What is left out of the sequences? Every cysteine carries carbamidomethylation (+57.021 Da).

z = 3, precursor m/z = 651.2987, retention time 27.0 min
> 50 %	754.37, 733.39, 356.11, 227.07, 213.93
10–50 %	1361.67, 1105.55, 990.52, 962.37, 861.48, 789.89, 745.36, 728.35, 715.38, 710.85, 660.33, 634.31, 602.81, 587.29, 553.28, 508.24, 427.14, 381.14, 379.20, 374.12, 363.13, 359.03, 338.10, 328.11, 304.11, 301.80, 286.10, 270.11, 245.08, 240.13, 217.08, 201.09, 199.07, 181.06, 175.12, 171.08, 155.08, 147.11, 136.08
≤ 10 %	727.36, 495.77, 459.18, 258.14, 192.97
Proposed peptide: EDEASTDVDEKPKETMK
Assignment confidence: high, 99%
Chemical formula: C79H130N20O35S; Calculated mass: 1950.8728 Da; Precursor mass error: +0.7 ppm; Share of listed intensity explained: 67%; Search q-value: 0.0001; Measured neutral mass: 1950.874 Da; Stretches of unproven order: E1-D2, P12-K13, T15-M16
Marked peaks: 147.11 y1; 379.20 y3; 508.24 y4; 733.39 y6; 861.48 y7; 990.52 y8; 495.77 y8 2+; 1105.55 y9; 553.28 y9 2+; 602.81 y10 2+; 660.33 y11 2+; 710.85 y12 2+; 754.37 y13 2+; 789.89 y14 2+; 245.08 b2; 374.12 b3; 962.37 b9; 715.38 y6-H2O; 745.36 y13-H2O 2+; 227.07 b2-H2O; 356.11 b3-H2O; 427.14 b4-H2O; 217.08 a2; 201.09 EA internal; 240.13 EK-H2O internal; 258.14 EK internal; 286.10 STD-H2O internal; 304.11 STD internal; 587.29 PKETM internal

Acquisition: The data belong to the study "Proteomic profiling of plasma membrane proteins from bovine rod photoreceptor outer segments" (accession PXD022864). Species in the dataset: Bos taurus and Mus musculus. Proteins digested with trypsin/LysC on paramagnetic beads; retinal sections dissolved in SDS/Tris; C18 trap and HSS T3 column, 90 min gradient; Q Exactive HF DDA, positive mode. Recorded for this sample: material: retina serial section; section number: 6. Enzyme used for proteolysis: trypsin. The peptide ions were fragmented by HCD; the mass spectrometer was Q Exactive HF.